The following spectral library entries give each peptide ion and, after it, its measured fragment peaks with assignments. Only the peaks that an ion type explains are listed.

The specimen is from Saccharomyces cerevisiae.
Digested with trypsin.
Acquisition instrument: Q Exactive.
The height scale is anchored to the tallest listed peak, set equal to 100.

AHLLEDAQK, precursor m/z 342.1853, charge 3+
74.061 10 y1++
84.045 24 imm(E-H2O)
84.081 28 imm(K-NH3)
86.097 100 imm(L/I)
88.040 14 imm(D)
101.071 10 imm(Q)
102.055 19 imm(E)
110.071 12 imm(H)
129.102 28 y1-H2O
130.086 12 y1-NH3
147.112 31 y1
209.103 21 b2
258.143 7 y2-NH3
322.186 36 b3
346.206 7 y3
435.273 6 b4
461.235 10 y4
572.267 7 y5-H2O
Estimated confidence: confident

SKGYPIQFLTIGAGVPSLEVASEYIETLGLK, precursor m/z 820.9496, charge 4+
243.135 14 int(LE)
280.164 14 int(PSL-H2O)
285.156 16 int(GAGV)
298.175 13 int(PSL)
317.218 45 y3
339.200 16 int(PIQ)
427.218 78 int(PSLE)
430.300 18 y4
436.219 22 b4
526.284 26 int(PSLEV)
531.353 38 y5
660.388 69 y6
773.472 51 y7
866.451 23 y16-NH3++
921.477 45 b8
936.541 91 y8
1065.577 45 y9
1117.591 27 b10-H2O
1135.605 26 b10
1152.611 100 y10
1223.656 94 y11
1322.723 52 y12
1433.751 17 b14
1532.869 24 b15
1748.918 57 y16
Estimated confidence: confident

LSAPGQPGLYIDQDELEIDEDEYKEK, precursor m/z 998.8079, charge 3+
215.140 6 int(EL-CO)
243.134 5 int(EL)
254.150 18 b3-H2O
268.164 18 int(PGL)
276.155 8 y2
283.139 100 int(PGQ)
354.177 19 int(APGQ)
359.119 8 int(DQD)
396.221 7 int(QPGL)
404.247 17 y3
431.230 30 int(PGLY)
536.279 29 b6-H2O
537.269 5 b6-NH3
544.310 10 int(PGLYI)
550.297 10 y4-NH3
554.294 17 b6
567.312 16 y4
659.341 24 int(PGLYID)
678.348 5 y5-H2O
696.350 23 y5
811.377 9 y6
940.427 25 y7
1055.450 47 y8
1168.536 40 y9
1221.069 38 y20++
1279.575 7 y10-H2O
1297.564 49 y10
1313.607 6 y22++
1410.669 27 y11
1539.710 9 y12
1654.744 9 y13
1655.742 16 y13 isotope
1765.783 6 y14-NH3
1897.817 16 y15
2010.891 7 y16
Estimated confidence: confident

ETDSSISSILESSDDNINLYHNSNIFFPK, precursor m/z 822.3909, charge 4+
226.154 18 y2-H2O
227.175 15 int(IL)
228.134 7 int(NI)
243.133 37 int(LE)
244.165 100 y2
270.144 17 int(SSI-H2O)
288.155 10 int(SSI)
328.112 19 b3-H2O
356.217 37 int(ILE)
391.233 30 y3
415.145 21 b4-H2O
502.178 16 b5-H2O
520.186 8 b5
538.302 18 y4
615.261 30 b6-H2O
633.270 10 b6
702.287 16 b7-H2O
747.377 13 y12++
789.324 21 b8-H2O
807.335 10 b8
852.452 9 y7
860.942 13 y14++
902.406 21 b9-H2O
918.458 11 y15++
920.423 9 b9
966.500 19 y8
975.973 9 y16++
976.468 18 y16++ isotope
1019.479 16 y17++
1063.000 31 y18++
1103.556 35 y9
1118.524 12 y19-H2O++
1127.527 19 y19++
1184.069 12 y20++
1266.624 34 y10
1379.721 12 y11
1493.757 26 y12
Estimated confidence: confident

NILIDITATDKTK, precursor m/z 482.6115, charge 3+
129.102 33 y1-H2O
130.086 7 y1-NH3
147.112 16 y1
173.091 4 int(TA)
187.143 4 int(IT-CO)
197.128 4 int(IT-H2O)
199.180 52 int(IL-CO)
200.139 100 a2
201.122 23 int(ID-CO)
215.138 4 int(IT)
227.175 16 int(IL)
228.133 23 b2
229.117 11 int(ID)
248.160 5 y2
330.164 4 int(DIT)
341.218 7 b3
342.201 21 int(LID)
345.174 4 int(TDK)
376.255 11 y3
382.709 5 y7++
491.282 7 y4
496.763 5 y9++
553.305 9 y10++
592.330 18 y5
645.351 4 y6-H2O
663.365 25 y6
764.412 40 y7
877.496 11 y8
992.522 35 y9
1105.599 3 y10
Estimated confidence: confident